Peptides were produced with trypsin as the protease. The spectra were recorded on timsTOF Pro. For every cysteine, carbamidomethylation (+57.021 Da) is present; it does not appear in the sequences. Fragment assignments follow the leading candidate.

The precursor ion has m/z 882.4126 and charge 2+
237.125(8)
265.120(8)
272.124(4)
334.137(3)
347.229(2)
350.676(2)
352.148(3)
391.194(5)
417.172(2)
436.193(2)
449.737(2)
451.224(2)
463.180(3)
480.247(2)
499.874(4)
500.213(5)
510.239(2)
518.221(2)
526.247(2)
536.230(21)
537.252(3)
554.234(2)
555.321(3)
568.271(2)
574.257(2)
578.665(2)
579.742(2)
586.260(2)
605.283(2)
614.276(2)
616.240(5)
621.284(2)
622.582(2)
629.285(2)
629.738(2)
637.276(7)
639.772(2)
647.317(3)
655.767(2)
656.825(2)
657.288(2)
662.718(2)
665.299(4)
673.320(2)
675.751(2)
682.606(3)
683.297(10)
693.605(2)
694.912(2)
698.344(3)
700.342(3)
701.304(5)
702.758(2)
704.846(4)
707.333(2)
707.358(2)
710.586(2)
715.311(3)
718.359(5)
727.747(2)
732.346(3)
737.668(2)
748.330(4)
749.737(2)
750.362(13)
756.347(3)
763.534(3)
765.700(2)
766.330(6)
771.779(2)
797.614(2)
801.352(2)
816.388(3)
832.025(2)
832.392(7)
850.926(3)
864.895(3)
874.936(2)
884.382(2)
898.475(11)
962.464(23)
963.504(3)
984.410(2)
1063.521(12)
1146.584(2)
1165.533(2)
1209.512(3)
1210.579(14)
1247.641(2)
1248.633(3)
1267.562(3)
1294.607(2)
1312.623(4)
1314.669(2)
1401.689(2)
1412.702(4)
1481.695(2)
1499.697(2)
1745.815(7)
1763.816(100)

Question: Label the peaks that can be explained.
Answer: {"y3": 347.229, "y5": 555.321, "y8": 962.464, "y9": 1063.521, "y10": 1210.579, "y12": 1412.702, "y13": 1499.697, "y13++": 750.362, "b2": 265.120, "b3": 352.148, "b6": 701.304, "b10": 1209.512, "y8-CH4SO": 898.475, "y10-CH4SO": 1146.584, "y11-CH4SO": 1247.641, "y11-NH3": 1294.607, "y11-H2O++": 647.317, "y12-NH3++": 698.344, "y13-H2O": 1481.695, "y13-CH4SO++": 718.359, "b3-H2O": 334.137, "b5-H2O": 536.230, "b6-H2O": 683.297, "a2": 237.125, "a6": 673.320, "precursor": 1763.816}

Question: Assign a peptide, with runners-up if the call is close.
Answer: TYSTTFTPM[Oxidation]YHAVTK
Est. probability: 0.99

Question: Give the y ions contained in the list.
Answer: y3, y5, y8, y9, y10, y12 and y13.

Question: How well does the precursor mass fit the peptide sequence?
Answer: -7.4 ppm, based on a calculated m/z of 882.4191.

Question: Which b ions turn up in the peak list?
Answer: b2, b3, b6 and b10.